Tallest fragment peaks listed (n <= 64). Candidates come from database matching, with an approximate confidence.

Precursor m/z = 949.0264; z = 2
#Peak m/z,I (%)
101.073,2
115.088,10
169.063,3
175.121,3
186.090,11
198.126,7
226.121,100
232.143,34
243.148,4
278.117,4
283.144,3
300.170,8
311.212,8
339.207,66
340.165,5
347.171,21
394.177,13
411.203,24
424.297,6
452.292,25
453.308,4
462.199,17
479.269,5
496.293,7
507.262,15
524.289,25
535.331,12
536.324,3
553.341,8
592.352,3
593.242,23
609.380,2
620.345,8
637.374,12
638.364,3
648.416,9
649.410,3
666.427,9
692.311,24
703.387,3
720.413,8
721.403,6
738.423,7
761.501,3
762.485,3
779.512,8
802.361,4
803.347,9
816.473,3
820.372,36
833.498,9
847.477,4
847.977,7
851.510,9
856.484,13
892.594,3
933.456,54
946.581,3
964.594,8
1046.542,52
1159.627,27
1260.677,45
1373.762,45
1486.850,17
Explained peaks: y1 +R at 175.121 | y2 +G at 232.143 | y3 +D at 347.171 | y4 +D at 462.199 | y5 +M at 593.242 | y6 +V at 692.311 | y7 +Q at 820.372 | y8 +L at 933.456 | y9 +L at 1046.542 | y10 +L at 1159.627 | y11 +T at 1260.677 | y12 +L at 1373.762 | y13 +I at 1486.850 | y15^2 +PQ at 856.484 | b2 +AN at 186.090 | b3 +P at 283.144 | b4 +Q at 411.203 | b5 +I at 524.289 | b6 +L at 637.374 | b7 +T at 738.423 | b8 +L at 851.510 | b9 +L at 964.594 | y7-H2O at 802.361 | y7-NH3 at 803.347 | y15-H2O^2 at 847.477 | y15-NH3^2 at 847.977 | b2-NH3 at 169.063 | b4-NH3 at 394.177 | b5-NH3 at 507.262 | b6-NH3 at 620.345 | b7-H2O at 720.413 | b7-NH3 at 721.403 | b8-H2O at 833.498 | b9-H2O at 946.581 | a5 at 496.293 | a6 at 609.380 | int PQ-CO at 198.126 | int PQ at 226.121 | int PQI at 339.207 | int NPQ at 340.165 | int PQIL at 452.292 | int PQILT at 553.341 | int PQILTL at 666.427 | imm(Q) at 101.073
Candidates, best first:
- ANPQILTLLLQVMDDGR (confidence 99%)
Elemental formula: C82H141N23O26S; Intensity explained: 89%; Backbone bonds with an ion: 15 of 16; Observed mass: 1896.038 Da; Order not shown by the fragments: A1-N2

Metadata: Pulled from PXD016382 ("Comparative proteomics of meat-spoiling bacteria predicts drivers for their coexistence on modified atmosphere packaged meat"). Recorded for this sample: material: bacterial cells; medium: meat simulation medium; time: exponential growth phase. Enzyme: trypsin. Measured on Q Exactive HF-X (HCD).